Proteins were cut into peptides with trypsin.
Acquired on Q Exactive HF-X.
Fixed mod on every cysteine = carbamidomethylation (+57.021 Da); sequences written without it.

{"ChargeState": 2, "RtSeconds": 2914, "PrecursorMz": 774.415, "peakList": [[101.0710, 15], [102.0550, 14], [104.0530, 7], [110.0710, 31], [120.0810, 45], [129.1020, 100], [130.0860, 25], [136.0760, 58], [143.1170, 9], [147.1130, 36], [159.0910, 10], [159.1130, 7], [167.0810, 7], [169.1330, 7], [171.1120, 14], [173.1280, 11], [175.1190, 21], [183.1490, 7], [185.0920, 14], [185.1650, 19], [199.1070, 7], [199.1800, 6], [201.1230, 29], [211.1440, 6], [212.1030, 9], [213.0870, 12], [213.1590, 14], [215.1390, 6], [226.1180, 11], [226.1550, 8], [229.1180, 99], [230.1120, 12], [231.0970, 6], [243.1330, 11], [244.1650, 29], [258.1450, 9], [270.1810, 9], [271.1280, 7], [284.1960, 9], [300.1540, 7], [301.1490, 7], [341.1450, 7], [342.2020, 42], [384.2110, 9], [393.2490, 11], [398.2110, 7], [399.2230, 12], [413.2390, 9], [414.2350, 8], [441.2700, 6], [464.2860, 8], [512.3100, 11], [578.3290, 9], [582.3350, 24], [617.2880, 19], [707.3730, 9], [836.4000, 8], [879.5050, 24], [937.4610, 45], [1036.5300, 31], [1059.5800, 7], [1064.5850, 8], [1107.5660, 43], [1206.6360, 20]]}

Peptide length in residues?
Its length is 14 residues.

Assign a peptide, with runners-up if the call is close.
VEIVAVTEENAFVK (90%)

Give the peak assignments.
E immonium = 102.0550, F immonium = 120.0810, y1-H2O = 129.1020, y1-NH3 = 130.0860, internal VA-CO = 143.1170, y1 = 147.1130, internal VA = 171.1120, internal IV-CO = 185.1650, a2 = 201.1230, internal TE-H2O = 213.0870, internal IV = 213.1590, internal EI-CO = 215.1390, b2 = 229.1180, internal TE = 231.0970, internal EI = 243.1330, internal VAV = 270.1810, internal IVA = 284.1960, b3 = 342.2020, y3 = 393.2490, internal EIVA = 413.2390, b4 = 441.2700, y4 = 464.2860, b5 = 512.3100, y5 = 578.3290, y6 = 707.3730, y8 = 937.4610, y9 = 1036.5300, y10 = 1107.5660, y11 = 1206.6360